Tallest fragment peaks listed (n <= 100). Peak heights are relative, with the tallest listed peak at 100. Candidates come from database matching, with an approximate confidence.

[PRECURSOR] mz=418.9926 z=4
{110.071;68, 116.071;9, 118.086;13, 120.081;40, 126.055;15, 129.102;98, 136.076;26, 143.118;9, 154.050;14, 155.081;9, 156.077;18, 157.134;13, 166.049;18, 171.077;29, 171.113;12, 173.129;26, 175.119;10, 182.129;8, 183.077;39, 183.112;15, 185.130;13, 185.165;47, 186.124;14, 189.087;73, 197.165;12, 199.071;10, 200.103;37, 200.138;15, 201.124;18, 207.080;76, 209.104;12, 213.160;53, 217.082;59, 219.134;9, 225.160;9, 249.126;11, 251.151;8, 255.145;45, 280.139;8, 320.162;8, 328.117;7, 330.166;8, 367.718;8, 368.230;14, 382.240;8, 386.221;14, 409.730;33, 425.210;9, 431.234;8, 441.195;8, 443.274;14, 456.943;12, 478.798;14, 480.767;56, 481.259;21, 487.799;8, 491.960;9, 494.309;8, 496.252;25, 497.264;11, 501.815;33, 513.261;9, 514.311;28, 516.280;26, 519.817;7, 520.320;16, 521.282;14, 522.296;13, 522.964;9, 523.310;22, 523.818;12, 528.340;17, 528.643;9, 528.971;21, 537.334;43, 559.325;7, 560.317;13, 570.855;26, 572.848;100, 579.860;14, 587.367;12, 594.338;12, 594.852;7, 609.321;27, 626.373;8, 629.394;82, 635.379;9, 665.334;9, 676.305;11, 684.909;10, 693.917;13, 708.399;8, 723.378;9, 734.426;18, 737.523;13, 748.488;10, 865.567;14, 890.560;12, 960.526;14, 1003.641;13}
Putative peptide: AQSELAAHQKKILHV
ID confidence: 99%
Precursor error: -0.4 ppm; Species: Homo sapiens; Neutral mass: 1671.941 Da; Order not shown by the fragments: A1-Q2, Q9-I12
Peak assignments: 110.071 immonium H | 118.086 y1 | 183.077 b2-NH3 | 200.103 b2 | 255.145 y2 | 280.139 internal-AAH | 330.166 internal-SEL | 368.230 y3 | 382.240 y10+++ | 491.960 y13+++ | 501.815 y8++ | 537.334 y9++ | 572.848 y10++ | 629.394 y11++ | 684.909 y12-H2O++ | 693.917 y12++ | 865.567 y7

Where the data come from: Organisms in this study: Escherichia coli and Homo sapiens. Experimental condition: strain: A549; material: cells. The peptides were analyzed without enzymatic digestion. Mass spectrometer: Orbitrap Exploris 480. Fragmentation method: HCD.